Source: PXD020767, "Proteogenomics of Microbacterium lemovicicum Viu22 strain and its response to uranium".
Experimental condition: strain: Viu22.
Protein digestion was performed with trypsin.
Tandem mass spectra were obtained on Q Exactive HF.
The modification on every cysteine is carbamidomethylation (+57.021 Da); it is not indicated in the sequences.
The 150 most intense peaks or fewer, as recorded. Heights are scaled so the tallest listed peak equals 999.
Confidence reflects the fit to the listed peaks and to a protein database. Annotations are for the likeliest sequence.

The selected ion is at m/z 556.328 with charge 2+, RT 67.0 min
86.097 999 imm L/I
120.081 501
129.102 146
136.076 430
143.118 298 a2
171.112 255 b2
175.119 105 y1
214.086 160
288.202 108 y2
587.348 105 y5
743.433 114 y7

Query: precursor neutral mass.
A neutral mass of 1110.641 Da follows from (m/z − 1.00728) × 2.

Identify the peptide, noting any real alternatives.
IGPTGVVAELR
Assignment confidence: firm

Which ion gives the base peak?
m/z 86.097 is imm L/I: the immonium ion of leucine or isoleucine.

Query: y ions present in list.
y1, y2, y5 and y7.

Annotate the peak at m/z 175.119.
The ion at m/z 175.119 is y1, corresponding to the last residue (R), charge 1+.